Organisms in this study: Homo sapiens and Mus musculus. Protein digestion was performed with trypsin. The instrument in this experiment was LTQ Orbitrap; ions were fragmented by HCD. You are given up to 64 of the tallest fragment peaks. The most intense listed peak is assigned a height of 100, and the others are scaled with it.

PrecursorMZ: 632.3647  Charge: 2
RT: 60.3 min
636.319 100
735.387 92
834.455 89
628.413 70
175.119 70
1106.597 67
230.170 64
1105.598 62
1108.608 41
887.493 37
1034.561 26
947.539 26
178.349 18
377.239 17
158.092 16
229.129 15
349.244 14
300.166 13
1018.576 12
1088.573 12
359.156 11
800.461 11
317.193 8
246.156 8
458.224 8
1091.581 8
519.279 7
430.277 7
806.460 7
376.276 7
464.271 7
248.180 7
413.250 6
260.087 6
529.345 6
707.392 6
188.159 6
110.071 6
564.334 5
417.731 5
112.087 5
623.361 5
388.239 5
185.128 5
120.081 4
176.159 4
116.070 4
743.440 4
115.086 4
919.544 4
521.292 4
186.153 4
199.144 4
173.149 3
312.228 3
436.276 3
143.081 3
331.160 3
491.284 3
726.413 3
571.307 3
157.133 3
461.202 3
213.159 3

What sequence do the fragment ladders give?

Neutral precursor mass: 1262.715 Da, from m/z 632.3647 at charge 2+.

The y ladder begins at 19.018 (water plus a proton) and is read from the C-terminus:
y1 175.119: +156.101 = R
y2 246.156: +71.037 = A
y3 317.193: +71.037 = A
y4 430.277: +113.084 = L/I
y5 529.345: +99.068 = V
y6 628.413: +99.068 = V
y7 743.440: +115.027 = D
y8 800.461: +57.021 = G
y9 887.493: +87.032 = S
Remaining mass between the last y ion and MH+: 376.23 = F with the terminal +229.16

b ions in order from the N-terminus, measured from a proton (1.007):
b1 377.239: +376.232 = F with the terminal +229.16
b2 464.271: +87.032 = S
b3 521.292: +57.021 = G
b4 636.319: +115.027 = D
b5 735.387: +99.068 = V
b6 834.455: +99.068 = V
b7 947.539: +113.084 = L/I
b8 1018.576: +71.037 = A
MH+ minus water minus the last b ion: 227.14 = a gap that fits A + R, or L/I + N, or Q + V (order open)

The matching sequence is [TMT6plex]-FSGDVVLAAR, which has a calculated mass of 1262.719 Da. The masses do not tell L from I, so that choice is not read from the ladders.

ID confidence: very high
Peak identities: 112.087 [immonium R-NH3], 115.086 [int. AA-CO], 120.081 [immonium F], 143.081 [int. AA], 157.133 [int. LA-CO], 158.092 [y1-NH3], 175.119 [y1], 185.128 [int. LA], 199.144 [int. VV], 213.159 [int. VL], 229.129 [y2-NH3], 230.170 [tag ion], 246.156 [y2], 260.087 [int. SGD], 300.166 [y3-NH3], 312.228 [int. VVL], 317.193 [y3], 349.244 [a1], 359.156 [int. SGDV], 377.239 [b1], 413.250 [y4-NH3], 430.277 [y4], 436.276 [a2], 464.271 [b2], 521.292 [b3], 529.345 [y5], 623.361 [prec-H2O²⁺], 628.413 [y6], 636.319 [b4], 707.392 [a5], 726.413 [y7-NH3], 735.387 [b5], 743.440 [y7], 800.461 [y8], 806.460 [a6], 834.455 [b6], 887.493 [y9], 919.544 [a7], 947.539 [b7], 1018.576 [b8]